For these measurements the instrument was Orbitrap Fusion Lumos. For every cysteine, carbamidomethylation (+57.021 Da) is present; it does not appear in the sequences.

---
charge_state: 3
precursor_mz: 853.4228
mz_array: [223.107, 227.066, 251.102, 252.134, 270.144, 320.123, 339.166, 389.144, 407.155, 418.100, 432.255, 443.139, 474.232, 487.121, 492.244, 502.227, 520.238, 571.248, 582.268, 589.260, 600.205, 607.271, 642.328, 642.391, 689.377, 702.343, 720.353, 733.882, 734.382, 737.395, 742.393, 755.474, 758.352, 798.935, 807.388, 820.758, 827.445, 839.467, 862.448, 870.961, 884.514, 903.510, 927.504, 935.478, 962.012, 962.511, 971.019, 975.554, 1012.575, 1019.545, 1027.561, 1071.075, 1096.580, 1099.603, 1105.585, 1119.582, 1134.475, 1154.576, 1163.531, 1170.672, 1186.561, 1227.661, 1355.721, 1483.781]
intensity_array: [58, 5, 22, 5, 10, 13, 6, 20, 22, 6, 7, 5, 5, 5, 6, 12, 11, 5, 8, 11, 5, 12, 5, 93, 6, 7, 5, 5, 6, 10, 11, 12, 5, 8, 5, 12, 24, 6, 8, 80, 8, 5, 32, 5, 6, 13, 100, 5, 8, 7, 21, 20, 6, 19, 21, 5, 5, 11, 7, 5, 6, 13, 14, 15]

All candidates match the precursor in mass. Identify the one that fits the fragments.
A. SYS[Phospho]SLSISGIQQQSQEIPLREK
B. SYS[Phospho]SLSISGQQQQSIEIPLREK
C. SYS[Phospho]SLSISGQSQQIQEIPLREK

A

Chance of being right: 90%
Alternatives: S[Phospho]YSSLSISGIQQQSQEIPLREK	10%
Peak annotations (first sequence):
223.107  a2
251.102  b2
320.123  b3-H3PO4
407.155  b4-H3PO4
418.100  b3
432.255  y3
487.121  b4-H2O
520.238  b5-H3PO4
600.205  b5-H2O
607.271  b6-H3PO4
642.391  y5
720.353  b7-H3PO4
733.882  y12-NH3++
734.382  y12-NH3++ isotope
742.393  y12++
755.474  y6
798.935  y13++
807.388  b8-H3PO4
820.758  prec-H3PO4+++
827.445  y14++
862.448  y15-NH3++
870.961  y15++
884.514  y7
927.504  y16++
962.012  y17-H2O++
962.511  y17-NH3++
971.019  y17++
1012.575  y8
1027.561  y18++
1071.075  y19++
1099.603  y9
1154.576  y20++
1227.661  y10
1355.721  y11
1483.781  y12